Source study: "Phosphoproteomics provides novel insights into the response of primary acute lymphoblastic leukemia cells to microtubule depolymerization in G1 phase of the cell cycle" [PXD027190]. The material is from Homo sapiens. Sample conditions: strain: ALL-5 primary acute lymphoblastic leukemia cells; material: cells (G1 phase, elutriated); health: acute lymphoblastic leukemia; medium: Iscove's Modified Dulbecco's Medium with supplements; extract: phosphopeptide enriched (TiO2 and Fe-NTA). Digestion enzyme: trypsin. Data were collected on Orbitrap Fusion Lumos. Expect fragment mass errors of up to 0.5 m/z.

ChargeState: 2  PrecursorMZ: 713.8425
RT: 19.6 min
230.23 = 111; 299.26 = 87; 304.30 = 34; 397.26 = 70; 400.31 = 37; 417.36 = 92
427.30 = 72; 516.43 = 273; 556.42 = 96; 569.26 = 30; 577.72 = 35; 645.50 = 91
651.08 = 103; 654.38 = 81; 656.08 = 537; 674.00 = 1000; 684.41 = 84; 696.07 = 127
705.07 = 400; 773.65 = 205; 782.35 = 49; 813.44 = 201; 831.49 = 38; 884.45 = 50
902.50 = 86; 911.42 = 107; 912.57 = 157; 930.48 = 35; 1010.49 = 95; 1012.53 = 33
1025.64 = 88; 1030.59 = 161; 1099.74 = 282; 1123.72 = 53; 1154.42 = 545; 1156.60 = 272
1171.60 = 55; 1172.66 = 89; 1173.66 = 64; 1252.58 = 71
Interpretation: [TMT6plex]-S[Phospho]QEQEVLER
Certainty: very strong
Other possibilities: -
PTMs: a TMT 6/10/11-plex tag on the N-terminus and phosphorylation on S1
Calculated mass: 1425.6704 Da
Precursor mass error: +0.0 ppm
Matched intensity: 44%
Bond coverage: 8 of 8
Protein: Apoptotic chromatin condensation inducer in the nucleus (ACIN1, Q9UKV3)
Residues: 328-336
Measured neutral mass: 1425.670 Da
Stretches of unproven order: none
Peaks accounted for:
mz,ion
705.07,prec-18^2
516.43,y4
773.65,y6
813.44,b5-98
1030.59,y8
912.57,b6-98
911.42,b5
556.42,b3-98
1010.49,b6
417.36,y3
645.50,y5
1025.64,b7-98
902.50,y7
684.41,b4-98
654.38,b3
427.30,b2-98
1252.58,b8
397.26,b1
1123.72,b7
884.45,y7-18
782.35,b4
400.31,y3-17
304.30,y2
1012.53,y8-18